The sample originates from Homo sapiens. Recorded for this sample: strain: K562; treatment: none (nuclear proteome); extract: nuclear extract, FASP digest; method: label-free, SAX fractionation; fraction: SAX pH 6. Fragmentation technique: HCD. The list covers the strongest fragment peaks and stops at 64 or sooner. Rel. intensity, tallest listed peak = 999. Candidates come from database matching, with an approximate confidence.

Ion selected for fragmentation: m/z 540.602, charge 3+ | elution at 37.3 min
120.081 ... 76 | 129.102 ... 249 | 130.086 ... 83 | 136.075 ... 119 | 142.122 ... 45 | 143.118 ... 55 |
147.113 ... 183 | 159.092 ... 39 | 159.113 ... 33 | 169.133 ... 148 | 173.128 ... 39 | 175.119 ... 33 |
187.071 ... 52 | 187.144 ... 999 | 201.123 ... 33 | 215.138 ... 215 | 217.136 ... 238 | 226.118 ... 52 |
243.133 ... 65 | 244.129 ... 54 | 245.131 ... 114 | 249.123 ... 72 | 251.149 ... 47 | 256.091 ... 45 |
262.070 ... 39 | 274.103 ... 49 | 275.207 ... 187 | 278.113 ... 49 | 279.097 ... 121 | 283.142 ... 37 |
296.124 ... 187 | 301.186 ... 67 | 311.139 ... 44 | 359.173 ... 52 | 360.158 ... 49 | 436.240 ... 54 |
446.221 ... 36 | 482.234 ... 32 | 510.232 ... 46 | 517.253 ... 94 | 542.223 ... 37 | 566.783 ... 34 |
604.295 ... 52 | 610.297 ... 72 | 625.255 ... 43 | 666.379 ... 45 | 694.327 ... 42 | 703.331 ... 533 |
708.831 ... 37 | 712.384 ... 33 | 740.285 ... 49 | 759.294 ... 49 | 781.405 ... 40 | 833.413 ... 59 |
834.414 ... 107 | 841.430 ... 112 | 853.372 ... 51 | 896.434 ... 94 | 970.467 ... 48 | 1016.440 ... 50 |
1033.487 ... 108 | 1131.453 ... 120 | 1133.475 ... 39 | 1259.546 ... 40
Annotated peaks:
* 147.113 = y1
* 275.207 = y2
* 666.379 = y5
* 781.405 = y6
* 896.434 = y7
* 1033.487 = y8
* 517.253 = y8++
* 566.783 = y9++
* 610.297 = y10++
* 703.331 = y12++
* 215.138 = b2
* 129.102 = y1-H2O
* 130.086 = y1-NH3
* 694.327 = y12-H2O++
* 187.144 = a2
* 187.071 = GE internal
* 244.129 = DK internal
* 256.091 = GES-H2O internal
* 274.103 = GES internal
* 279.097 = YD internal
* 136.075 = imm. Y
Best hit: TIGESVHDDLYDKK - high
Molecular formula: C70H110N18O26
Intensity explained: 56%
Bond coverage: 9 of 13
Taxon: Homo sapiens
Measured neutral mass: 1618.784 Da
Order not fixed by the main ion series: T1-I2, G3-E4, L10-D12